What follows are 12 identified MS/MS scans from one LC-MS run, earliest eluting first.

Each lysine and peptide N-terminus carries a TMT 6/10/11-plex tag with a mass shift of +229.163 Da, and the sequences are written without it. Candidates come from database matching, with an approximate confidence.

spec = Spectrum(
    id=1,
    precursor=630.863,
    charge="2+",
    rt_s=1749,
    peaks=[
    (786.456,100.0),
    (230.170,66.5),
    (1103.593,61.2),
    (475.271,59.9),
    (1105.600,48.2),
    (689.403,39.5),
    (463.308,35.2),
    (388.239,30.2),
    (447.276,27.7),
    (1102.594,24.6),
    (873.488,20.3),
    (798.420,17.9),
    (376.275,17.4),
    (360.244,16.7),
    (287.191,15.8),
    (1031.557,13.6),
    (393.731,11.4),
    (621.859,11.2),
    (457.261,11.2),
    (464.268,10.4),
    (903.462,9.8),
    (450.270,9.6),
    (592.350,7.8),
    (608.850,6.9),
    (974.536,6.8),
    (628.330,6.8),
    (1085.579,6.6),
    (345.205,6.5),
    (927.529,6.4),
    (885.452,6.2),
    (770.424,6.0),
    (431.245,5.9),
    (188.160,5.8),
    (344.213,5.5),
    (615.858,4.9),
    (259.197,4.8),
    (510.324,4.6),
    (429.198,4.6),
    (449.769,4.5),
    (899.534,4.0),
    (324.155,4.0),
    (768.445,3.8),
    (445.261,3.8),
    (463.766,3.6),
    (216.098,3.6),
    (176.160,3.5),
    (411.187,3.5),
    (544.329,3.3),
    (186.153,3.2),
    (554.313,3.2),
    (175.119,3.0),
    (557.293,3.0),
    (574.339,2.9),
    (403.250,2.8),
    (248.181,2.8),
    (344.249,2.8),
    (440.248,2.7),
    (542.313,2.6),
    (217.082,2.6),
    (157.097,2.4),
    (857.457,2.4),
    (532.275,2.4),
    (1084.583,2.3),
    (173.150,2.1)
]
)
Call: GTSPPESK
Estimated confidence: very high, 99%
Modifications: only the fixed ones | Elemental formula: C49[13C]8H95N11[15N]2O18 | Calculated mass: 1259.7127 Da
Ion assignments:
786.456 → y5
230.170 → whole tag
475.271 → b3
689.403 → y4
463.308 → y2
388.239 → b2
447.276 → a3
873.488 → y6
798.420 → b6
376.275 → y1
360.244 → a2
287.191 → b1
393.731 → y5++
621.859 → p-H2O++
457.261 → b3-H2O
592.350 → y3
974.536 → y7
345.205 → y4++
885.452 → b7
770.424 → a6
259.197 → a1
324.155 → int. PPE
768.445 → y5-H2O
411.187 → int. SPPE
554.313 → b4-H2O
574.339 → y3-H2O
217.082 → int. ES
857.457 → a7

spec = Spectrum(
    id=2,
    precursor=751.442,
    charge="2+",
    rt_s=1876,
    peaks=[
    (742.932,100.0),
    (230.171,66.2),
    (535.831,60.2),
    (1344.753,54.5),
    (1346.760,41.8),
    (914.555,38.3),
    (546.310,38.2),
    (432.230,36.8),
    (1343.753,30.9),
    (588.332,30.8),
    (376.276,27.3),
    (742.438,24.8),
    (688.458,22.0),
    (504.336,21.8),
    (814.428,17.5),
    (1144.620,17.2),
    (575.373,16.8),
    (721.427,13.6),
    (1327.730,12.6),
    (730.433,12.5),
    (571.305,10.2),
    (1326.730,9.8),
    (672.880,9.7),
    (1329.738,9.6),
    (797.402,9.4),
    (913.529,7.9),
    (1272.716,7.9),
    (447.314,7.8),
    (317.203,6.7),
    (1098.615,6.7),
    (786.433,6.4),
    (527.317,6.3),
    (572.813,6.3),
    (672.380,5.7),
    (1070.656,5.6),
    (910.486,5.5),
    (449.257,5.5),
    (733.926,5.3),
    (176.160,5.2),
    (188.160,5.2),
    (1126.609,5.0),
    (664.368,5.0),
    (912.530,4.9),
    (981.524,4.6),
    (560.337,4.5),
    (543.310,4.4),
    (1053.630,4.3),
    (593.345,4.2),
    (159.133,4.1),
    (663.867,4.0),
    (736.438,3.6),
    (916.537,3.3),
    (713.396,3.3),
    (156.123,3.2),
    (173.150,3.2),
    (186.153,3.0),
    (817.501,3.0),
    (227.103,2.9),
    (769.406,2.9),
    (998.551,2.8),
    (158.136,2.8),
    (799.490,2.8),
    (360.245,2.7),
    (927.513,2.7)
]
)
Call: SDRPELAGAK
Estimated confidence: very high, 99%
Modifications: only the fixed ones | Elemental formula: C59[13C]8H114N16[15N]2O20 | Calculated mass: 1500.8666 Da
Ion assignments:
742.932 → p-NH3++
230.171 → whole tag
535.831 → y8++
914.555 → y7
432.230 → b2
588.332 → b3
376.276 → y1
742.438 → p-H2O++
688.458 → y5
504.336 → y3
814.428 → b5
575.373 → y4
571.305 → b3-NH3
797.402 → b5-NH3
447.314 → y2
317.203 → b1
1098.615 → a9
786.433 → a5
527.317 → y8-NH3++
1070.656 → y8
910.486 → b6-NH3
1126.609 → b9
981.524 → b7-NH3
560.337 → a3
1053.630 → y8-NH3
593.345 → y9++
817.501 → y6
227.103 → int. PE
998.551 → b7
799.490 → y6-H2O
927.513 → b6

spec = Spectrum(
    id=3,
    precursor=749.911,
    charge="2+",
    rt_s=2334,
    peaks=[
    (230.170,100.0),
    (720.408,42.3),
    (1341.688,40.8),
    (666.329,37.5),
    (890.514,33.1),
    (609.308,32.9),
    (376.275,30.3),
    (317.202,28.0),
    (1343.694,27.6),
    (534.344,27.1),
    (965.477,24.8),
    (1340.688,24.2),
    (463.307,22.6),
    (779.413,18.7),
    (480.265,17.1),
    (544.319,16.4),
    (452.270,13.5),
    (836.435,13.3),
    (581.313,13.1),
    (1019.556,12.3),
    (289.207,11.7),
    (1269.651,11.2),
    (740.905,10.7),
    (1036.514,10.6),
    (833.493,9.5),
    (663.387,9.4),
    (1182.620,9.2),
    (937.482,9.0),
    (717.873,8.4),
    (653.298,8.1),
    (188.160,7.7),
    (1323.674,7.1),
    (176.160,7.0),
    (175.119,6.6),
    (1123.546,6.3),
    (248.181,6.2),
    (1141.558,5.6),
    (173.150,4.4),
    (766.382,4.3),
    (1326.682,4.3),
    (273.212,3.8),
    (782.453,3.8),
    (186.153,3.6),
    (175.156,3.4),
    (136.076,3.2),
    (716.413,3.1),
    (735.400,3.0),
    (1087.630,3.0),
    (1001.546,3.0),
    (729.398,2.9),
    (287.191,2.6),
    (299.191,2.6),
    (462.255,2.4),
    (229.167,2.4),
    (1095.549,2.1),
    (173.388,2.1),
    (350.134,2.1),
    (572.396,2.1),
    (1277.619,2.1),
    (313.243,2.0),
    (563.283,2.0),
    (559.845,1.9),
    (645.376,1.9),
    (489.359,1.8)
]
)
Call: SYEGIGEASK
Estimated confidence: very high, 99%
Modifications: only the fixed ones | Elemental formula: C60[13C]8H109N13[15N]2O22 | Calculated mass: 1497.8081 Da
Ion assignments:
230.170 → whole tag
720.408 → y5
666.329 → b4
890.514 → y7
609.308 → b3
376.275 → y1
317.202 → b1
534.344 → y3
965.477 → b7
463.307 → y2
779.413 → b5
480.265 → b2
452.270 → a2
836.435 → b6
581.313 → a3
1019.556 → y8
289.207 → a1
740.905 → p-H2O++
1036.514 → b8
833.493 → y6
663.387 → y4
1182.620 → y9
937.482 → a7
1123.546 → b9
136.076 → Y immonium
1001.546 → y8-H2O
462.255 → b2-H2O
1095.549 → a9
350.134 → int. YEG
645.376 → y4-H2O

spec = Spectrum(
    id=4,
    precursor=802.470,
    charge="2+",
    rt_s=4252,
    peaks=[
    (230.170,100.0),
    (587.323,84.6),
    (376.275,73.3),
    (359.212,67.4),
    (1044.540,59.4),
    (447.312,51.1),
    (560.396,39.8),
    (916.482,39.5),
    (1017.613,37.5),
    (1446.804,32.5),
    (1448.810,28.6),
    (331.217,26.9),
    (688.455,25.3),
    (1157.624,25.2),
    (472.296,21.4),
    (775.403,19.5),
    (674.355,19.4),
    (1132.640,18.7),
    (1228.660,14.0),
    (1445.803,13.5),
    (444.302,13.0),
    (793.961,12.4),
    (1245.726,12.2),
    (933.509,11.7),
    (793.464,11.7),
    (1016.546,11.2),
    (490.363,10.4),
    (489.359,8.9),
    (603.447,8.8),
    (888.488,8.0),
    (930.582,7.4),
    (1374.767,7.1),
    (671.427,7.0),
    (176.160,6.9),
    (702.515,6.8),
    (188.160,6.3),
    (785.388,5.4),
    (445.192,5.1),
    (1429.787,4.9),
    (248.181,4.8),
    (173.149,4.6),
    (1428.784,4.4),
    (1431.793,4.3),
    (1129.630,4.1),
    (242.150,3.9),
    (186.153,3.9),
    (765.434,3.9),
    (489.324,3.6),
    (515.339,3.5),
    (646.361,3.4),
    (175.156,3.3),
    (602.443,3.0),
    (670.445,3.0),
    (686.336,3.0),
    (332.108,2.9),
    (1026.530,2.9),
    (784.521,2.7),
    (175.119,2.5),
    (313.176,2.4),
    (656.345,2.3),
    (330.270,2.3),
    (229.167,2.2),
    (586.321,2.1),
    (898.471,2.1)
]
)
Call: EIDSELQLAK
Estimated confidence: very high, 99%
Modifications: only the fixed ones | Elemental formula: C65[13C]8H124N14[15N]2O23 | Calculated mass: 1602.9234 Da
Ion assignments:
230.170 → whole tag
587.323 → b3
376.275 → y1
359.212 → b1
1044.540 → b7
447.312 → y2
560.396 → y3
916.482 → b6
1017.613 → y7
331.217 → a1
688.455 → y4
1157.624 → b8
472.296 → b2
674.355 → b4
1132.640 → y8
1228.660 → b9
444.302 → a2
793.961 → p-NH3++
1245.726 → y9
793.464 → p-H2O++
1016.546 → a7
888.488 → a6
930.582 → y6
671.427 → y4-NH3
785.388 → b5-H2O
445.192 → int. IDSE
1129.630 → a8
242.150 → int. LQ
646.361 → a4
670.445 → y4-H2O
332.108 → int. DSE
1026.530 → b7-H2O
656.345 → b4-H2O
898.471 → b6-H2O

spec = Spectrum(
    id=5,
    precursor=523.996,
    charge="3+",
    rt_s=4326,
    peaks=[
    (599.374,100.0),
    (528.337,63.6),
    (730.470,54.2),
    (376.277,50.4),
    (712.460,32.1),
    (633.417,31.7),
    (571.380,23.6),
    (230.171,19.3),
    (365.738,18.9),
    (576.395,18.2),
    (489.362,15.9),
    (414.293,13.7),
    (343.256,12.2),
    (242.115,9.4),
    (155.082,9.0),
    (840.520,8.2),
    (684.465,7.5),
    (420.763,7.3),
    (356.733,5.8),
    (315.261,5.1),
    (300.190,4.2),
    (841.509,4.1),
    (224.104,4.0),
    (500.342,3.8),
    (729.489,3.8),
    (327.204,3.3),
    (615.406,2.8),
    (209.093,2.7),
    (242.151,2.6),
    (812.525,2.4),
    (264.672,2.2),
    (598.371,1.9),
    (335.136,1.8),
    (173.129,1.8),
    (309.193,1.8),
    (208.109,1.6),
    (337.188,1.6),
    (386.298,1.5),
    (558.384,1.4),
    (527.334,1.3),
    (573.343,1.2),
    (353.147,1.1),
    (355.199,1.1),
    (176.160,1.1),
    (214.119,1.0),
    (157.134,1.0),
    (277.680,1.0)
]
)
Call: LANALQPGSIK
Estimated confidence: very high, 99%
Modifications: only the fixed ones | Elemental formula: C65[13C]8H126N16[15N]2O19 | Calculated mass: 1568.9656 Da
Ion assignments:
599.374 → b4
528.337 → b3
730.470 → y5
376.277 → y1
712.460 → b5
633.417 → y4
571.380 → a4
230.171 → whole tag
365.738 → y5++
576.395 → y3
489.362 → y2
414.293 → b2
343.256 → b1
242.115 → int. PGS
155.082 → int. PG
840.520 → b6
684.465 → a5
420.763 → y6-H2O++
356.733 → y5-H2O++
315.261 → a1
841.509 → y6-NH3
224.104 → int. PGS-H2O
500.342 → a3
615.406 → y4-H2O
242.151 → int. LQ
812.525 → a6
386.298 → a2
558.384 → y3-H2O
355.199 → int. PGSI

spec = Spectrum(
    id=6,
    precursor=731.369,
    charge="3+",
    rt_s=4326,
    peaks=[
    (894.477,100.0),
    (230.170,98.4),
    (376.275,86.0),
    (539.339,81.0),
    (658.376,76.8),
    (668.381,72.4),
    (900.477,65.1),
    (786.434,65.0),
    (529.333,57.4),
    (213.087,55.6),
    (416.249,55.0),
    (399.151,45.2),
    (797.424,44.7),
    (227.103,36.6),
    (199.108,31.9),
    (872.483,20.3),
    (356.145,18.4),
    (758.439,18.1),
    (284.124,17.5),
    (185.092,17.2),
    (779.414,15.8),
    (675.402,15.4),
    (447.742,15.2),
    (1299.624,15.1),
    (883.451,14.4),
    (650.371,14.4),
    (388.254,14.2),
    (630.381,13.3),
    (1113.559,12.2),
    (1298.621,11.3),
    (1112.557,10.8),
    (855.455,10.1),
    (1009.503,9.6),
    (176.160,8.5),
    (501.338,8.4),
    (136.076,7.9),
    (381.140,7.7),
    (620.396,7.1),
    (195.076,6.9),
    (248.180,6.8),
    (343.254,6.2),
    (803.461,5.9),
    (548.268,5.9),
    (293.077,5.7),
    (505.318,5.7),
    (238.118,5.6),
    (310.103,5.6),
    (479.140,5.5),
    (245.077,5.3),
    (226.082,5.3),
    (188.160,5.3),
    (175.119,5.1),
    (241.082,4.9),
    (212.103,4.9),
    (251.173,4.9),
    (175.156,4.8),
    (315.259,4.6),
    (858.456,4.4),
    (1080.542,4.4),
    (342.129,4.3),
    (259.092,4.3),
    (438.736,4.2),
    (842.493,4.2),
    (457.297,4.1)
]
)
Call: WLEQNPDADPEEYK
Estimated confidence: very high, 99%
Modifications: only the fixed ones | Elemental formula: C93[13C]8H148N20[15N]2O32 | Calculated mass: 2191.0839 Da
Ion assignments:
894.477 → y5
230.170 → whole tag
376.275 → y1
539.339 → y2
658.376 → b3
668.381 → y3
900.477 → b5
786.434 → b4
529.333 → b2
213.087 → int. PD
416.249 → b1
399.151 → int. PDAD
797.424 → y4
227.103 → int. PE
199.108 → int. PE-CO
872.483 → a5
356.145 → int. PEE
758.439 → a4
284.124 → int. PDA
185.092 → int. PD-CO
779.414 → y4-H2O
447.742 → y5++
1299.624 → b9 isotope
883.451 → b5-NH3
650.371 → y3-H2O
388.254 → a1
630.381 → a3
1113.559 → b7 isotope
1298.621 → b9
1112.557 → b7
1009.503 → y6
501.338 → a2
136.076 → Y immonium
241.082 → int. EE-H2O
212.103 → int. NP
1080.542 → y7
342.129 → int. DPE
259.092 → int. EE
438.736 → y5-H2O++

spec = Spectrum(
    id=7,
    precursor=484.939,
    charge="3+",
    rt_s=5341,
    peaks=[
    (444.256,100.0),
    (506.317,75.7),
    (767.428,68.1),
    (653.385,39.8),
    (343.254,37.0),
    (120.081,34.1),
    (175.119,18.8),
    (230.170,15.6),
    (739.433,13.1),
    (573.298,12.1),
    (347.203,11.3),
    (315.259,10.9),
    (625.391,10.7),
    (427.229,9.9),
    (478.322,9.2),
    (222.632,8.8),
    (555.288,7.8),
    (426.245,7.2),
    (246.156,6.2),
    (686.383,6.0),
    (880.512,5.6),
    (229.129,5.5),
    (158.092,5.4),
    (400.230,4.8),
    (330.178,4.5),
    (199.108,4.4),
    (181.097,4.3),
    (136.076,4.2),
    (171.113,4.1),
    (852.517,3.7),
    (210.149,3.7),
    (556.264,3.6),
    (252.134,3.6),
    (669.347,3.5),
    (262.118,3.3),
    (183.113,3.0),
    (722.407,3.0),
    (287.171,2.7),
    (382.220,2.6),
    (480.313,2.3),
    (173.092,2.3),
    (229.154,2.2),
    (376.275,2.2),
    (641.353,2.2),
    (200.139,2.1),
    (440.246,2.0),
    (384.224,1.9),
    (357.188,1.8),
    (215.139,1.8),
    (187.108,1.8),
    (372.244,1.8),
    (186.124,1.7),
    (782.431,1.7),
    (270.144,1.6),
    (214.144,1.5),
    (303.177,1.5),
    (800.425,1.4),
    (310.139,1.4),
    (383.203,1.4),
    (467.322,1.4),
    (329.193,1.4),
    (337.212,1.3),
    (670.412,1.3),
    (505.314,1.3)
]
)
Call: LYFNLEPTAR
Estimated confidence: very high, 99%
Modifications: only the fixed ones | Elemental formula: C65[13C]4H106N15[15N]O18 | Calculated mass: 1451.7976 Da
Ion assignments:
444.256 → y4
506.317 → b2
767.428 → b4
653.385 → b3
343.254 → b1
120.081 → F immonium
175.119 → y1
230.170 → whole tag
739.433 → a4
573.298 → y5
347.203 → y3
315.259 → a1
625.391 → a3
427.229 → y4-NH3
478.322 → a2
222.632 → y4++
555.288 → y5-H2O
426.245 → y4-H2O
246.156 → y2
686.383 → y6
880.512 → b5
229.129 → y2-NH3
158.092 → y1-NH3
330.178 → y3-NH3
199.108 → int. PT
181.097 → int. PT-H2O
136.076 → Y immonium
171.113 → int. PT-CO
852.517 → a5
252.134 → int. PTA-H2O
262.118 → int. FN
173.092 → int. TA
270.144 → int. PTA
800.425 → y7
329.193 → y3-H2O

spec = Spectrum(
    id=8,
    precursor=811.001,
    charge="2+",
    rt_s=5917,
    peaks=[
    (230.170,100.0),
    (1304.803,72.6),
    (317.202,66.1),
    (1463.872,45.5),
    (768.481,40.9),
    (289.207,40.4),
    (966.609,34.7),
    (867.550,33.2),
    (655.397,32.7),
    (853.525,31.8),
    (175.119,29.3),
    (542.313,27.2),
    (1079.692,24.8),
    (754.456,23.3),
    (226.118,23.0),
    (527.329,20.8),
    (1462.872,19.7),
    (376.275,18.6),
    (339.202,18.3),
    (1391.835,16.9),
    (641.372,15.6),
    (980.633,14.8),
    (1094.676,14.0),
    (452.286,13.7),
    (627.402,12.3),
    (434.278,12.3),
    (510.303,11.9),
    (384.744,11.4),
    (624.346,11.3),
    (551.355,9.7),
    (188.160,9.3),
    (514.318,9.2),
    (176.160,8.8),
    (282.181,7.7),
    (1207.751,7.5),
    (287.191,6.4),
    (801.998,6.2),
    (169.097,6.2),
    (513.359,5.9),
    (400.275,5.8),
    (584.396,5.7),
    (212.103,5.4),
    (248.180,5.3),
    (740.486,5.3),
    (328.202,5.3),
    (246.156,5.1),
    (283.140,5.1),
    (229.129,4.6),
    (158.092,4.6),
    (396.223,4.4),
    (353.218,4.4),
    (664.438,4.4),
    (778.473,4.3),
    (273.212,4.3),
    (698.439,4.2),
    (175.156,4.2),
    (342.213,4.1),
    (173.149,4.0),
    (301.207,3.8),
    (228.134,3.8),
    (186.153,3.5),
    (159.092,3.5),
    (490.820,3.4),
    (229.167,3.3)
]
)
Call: SPQLLVINPALAR
Estimated confidence: very high, 99%
Modifications: only the fixed ones | Elemental formula: C71[13C]4H130N19[15N]O19 | Calculated mass: 1619.9926 Da
Ion assignments:
230.170 → whole tag
1304.803 → y12
317.202 → b1
768.481 → b5
289.207 → a1
966.609 → y9
867.550 → b6
655.397 → b4
853.525 → y8
175.119 → y1
542.313 → b3
1079.692 → y10
754.456 → y7
226.118 → int. PQ
527.329 → y5
339.202 → int. PQL
641.372 → y6
980.633 → b7
1094.676 → b8
452.286 → int. PQLL
627.402 → a4
510.303 → y5-NH3
624.346 → y6-NH3
551.355 → int. PQLLV
514.318 → a3
282.181 → int. PAL
1207.751 → y11
801.998 → p-H2O++
169.097 → int. PA
212.103 → int. NP
740.486 → a5
246.156 → y2
283.140 → int. NPA
229.129 → y2-NH3
158.092 → y1-NH3
396.223 → int. INPA
353.218 → int. PALA
664.438 → int. PQLLVI
342.213 → y3-NH3
228.134 → int. IN

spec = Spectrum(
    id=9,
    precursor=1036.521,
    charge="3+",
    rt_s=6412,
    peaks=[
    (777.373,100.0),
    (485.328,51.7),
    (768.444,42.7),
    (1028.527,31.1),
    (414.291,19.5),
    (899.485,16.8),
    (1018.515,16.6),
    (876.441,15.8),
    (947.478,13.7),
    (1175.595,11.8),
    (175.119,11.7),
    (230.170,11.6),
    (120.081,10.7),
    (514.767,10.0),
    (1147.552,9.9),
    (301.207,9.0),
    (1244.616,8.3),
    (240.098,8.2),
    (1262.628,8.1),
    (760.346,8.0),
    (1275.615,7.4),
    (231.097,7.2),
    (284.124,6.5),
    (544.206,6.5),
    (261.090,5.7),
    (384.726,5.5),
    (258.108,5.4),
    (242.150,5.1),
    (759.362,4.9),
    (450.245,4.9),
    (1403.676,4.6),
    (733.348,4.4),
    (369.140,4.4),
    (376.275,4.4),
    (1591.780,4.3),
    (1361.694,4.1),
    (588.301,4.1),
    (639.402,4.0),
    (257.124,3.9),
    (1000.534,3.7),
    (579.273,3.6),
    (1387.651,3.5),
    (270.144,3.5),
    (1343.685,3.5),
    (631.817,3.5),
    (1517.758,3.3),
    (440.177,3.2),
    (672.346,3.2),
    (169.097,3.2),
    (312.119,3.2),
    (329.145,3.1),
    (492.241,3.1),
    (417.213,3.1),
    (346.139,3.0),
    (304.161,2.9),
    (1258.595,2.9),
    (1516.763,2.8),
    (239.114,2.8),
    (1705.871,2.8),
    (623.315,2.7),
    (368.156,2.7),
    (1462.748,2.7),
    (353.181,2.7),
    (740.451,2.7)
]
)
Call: AIAPGEMEFSVTELQQEAAVPTSSTER
Estimated confidence: very high, 99%
Modifications: only the fixed ones | Elemental formula: C130[13C]4H216N33[15N]O48S | Calculated mass: 3106.5331 Da
Ion assignments:
777.373 → y7
485.328 → b3
768.444 → b6
1028.527 → b8
414.291 → b2
899.485 → b7
1018.515 → y10
876.441 → y8
947.478 → y9
1175.595 → b9
175.119 → y1
230.170 → whole tag
120.081 → F immonium
1147.552 → y11
301.207 → b1
1244.616 → b10-H2O
240.098 → int. QE-H2O
1262.628 → b10
760.346 → y7-NH3
1275.615 → y12
231.097 → int. TE
284.124 → int. PGE
544.206 → int. PGEME
261.090 → int. EM
258.108 → int. QE
242.150 → int. LQ
759.362 → y7-H2O
1403.676 → y13
1591.780 → b13
1361.694 → b11
639.402 → b5
257.124 → int. QQ
1000.534 → a8
579.273 → y5
1343.685 → b11-H2O
1517.758 → y14 isotope
169.097 → int. AP
329.145 → int. QEA
492.241 → y4
304.161 → y2
1258.595 → y12-NH3
1516.763 → y14
1462.748 → b12
740.451 → a6

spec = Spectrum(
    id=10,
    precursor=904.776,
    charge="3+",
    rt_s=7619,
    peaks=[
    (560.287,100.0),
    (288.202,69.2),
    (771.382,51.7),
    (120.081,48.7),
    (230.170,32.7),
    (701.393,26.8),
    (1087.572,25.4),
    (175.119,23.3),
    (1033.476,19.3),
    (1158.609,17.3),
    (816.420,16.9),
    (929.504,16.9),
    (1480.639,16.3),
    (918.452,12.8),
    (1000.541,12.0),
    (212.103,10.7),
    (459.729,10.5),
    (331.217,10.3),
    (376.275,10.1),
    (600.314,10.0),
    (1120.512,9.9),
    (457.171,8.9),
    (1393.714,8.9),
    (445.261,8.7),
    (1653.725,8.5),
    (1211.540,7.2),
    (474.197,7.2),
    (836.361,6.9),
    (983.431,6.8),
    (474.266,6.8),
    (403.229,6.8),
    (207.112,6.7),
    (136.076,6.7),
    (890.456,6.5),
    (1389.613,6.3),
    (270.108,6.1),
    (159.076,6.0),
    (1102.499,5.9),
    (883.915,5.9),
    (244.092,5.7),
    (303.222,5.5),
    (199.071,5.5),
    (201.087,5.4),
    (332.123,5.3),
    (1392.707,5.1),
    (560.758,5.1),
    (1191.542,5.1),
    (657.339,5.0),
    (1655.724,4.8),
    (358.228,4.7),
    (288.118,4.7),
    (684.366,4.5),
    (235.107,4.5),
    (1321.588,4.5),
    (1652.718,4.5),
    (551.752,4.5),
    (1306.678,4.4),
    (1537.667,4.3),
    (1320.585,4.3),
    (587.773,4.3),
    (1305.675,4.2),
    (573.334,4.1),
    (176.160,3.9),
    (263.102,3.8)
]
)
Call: AGSDPNFDSAESFASALDQVADLR
Estimated confidence: high, 90%
Modifications: only the fixed ones | Elemental formula: C113[13C]4H179N30[15N]O43 | Calculated mass: 2711.2878 Da
Ion assignments:
560.287 → b4
288.202 → y2
771.382 → b6
120.081 → F immonium
230.170 → whole tag
701.393 → y6
1087.572 → y10
175.119 → y1
1033.476 → b8
1158.609 → y11
816.420 → y7
929.504 → y8
918.452 → b7
1000.541 → y9
212.103 → int. PN
1120.512 → b9
445.261 → b3
474.197 → int. DPNF
474.266 → y4
403.229 → y3
207.112 → int. SF-CO
890.456 → a7
1389.613 → b12-H2O
270.108 → int. SAE-H2O
159.076 → int. SA
1102.499 → b9-H2O
244.092 → int. DQ
201.087 → int. AE
1392.707 → y13
1191.542 → b10
657.339 → b5
358.228 → b2
288.118 → int. SAE
684.366 → y6-NH3
235.107 → int. SF
1321.588 → b11 isotope
1306.678 → y12 isotope
1537.667 → b13-NH3
1320.585 → b11
1305.675 → y12
573.334 → y5
263.102 → int. FD

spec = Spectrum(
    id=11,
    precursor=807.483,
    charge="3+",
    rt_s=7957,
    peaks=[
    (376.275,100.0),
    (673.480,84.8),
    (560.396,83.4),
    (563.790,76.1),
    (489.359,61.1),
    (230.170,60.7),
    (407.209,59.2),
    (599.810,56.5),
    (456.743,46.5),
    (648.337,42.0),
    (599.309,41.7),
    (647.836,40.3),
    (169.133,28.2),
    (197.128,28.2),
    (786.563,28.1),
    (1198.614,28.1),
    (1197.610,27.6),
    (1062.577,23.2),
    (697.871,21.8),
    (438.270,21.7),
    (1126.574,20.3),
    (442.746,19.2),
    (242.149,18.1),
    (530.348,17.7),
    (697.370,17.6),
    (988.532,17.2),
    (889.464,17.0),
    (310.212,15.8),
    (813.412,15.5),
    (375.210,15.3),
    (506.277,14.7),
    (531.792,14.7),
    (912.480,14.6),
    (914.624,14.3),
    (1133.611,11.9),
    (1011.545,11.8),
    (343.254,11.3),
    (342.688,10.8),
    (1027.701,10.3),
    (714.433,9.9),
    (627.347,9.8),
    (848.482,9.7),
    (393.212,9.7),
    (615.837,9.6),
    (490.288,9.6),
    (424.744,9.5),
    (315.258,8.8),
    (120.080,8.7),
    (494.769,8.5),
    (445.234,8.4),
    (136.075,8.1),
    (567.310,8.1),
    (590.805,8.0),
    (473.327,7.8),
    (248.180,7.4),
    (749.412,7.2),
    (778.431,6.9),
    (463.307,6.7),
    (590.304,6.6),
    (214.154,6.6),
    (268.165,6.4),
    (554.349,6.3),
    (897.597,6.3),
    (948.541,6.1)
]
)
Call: IM[Oxidation]HGEVVDAPVLQILAIK
Estimated confidence: very high, 99%
Modifications: oxidation on M2 | Elemental formula: C105[13C]8H192N24[15N]2O29S | Calculated mass: 2419.4278 Da
Ion assignments:
376.275 → y1
673.480 → y4
560.396 → y3
563.790 → b8++
489.359 → y2
230.170 → whole tag
407.209 → b5++
599.810 → b9++ isotope
456.743 → b6++
648.337 → b10++ isotope
599.309 → b9++
647.836 → b10++
169.133 → int. PV-CO
197.128 → int. PV
786.563 → y5
1198.614 → b9 isotope
1197.610 → b9
1062.577 → b8-CH4SO
697.871 → b11++ isotope
438.270 → int. PVLQ
1126.574 → b8
242.149 → int. LQ
697.370 → b11++
310.212 → int. PVL
813.412 → b5
506.277 → b7++
912.480 → b6
914.624 → y6
1133.611 → b9-CH4SO
1011.545 → b7
343.254 → b1
342.688 → b4++
1027.701 → y7
627.347 → b3
848.482 → b6-CH4SO
490.288 → b2
315.258 → a1
590.805 → b9-H2O++ isotope
749.412 → b5-CH4SO
590.304 → b9-H2O++
214.154 → int. LQ-CO
268.165 → int. APV
897.597 → y6-NH3

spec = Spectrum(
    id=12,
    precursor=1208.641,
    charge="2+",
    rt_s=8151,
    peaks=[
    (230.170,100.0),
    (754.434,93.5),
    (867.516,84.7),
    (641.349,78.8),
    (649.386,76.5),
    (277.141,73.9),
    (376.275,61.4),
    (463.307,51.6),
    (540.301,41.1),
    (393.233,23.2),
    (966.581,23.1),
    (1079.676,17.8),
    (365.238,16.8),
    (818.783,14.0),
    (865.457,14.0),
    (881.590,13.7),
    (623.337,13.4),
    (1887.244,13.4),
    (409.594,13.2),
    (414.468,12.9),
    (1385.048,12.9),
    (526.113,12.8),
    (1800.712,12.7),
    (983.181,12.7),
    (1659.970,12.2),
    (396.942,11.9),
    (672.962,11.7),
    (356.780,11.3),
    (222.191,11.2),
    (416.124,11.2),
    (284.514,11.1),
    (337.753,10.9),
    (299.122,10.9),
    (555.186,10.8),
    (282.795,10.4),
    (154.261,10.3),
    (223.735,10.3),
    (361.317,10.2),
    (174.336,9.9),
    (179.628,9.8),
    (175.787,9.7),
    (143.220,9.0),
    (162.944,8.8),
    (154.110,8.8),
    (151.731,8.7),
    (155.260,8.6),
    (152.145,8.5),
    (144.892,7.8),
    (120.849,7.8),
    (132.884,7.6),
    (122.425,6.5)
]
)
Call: YFTLLVLDDQNTDWSK
Estimated confidence: very high, 99%
Modifications: only the fixed ones | Elemental formula: C106[13C]8H172N22[15N]2O33 | Calculated mass: 2415.2728 Da
Ion assignments:
230.170 → whole tag
754.434 → b4
867.516 → b5
641.349 → b3
649.386 → y3
376.275 → y1
463.307 → y2
540.301 → b2
393.233 → b1
966.581 → b6
1079.676 → b7
365.238 → a1
865.457 → y5
623.337 → b3-H2O

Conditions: In terms of species, the sample is from Drosophila melanogaster. Conditions of this sample: run type: fraction series; strain: w1118; material: thorax (skeletal muscle), male; mixed conditions: age 1 week and 8 weeks; fraction: 9. Protease: trypsin. The fragmentation method was HCD, and the measurements were made on Orbitrap Fusion.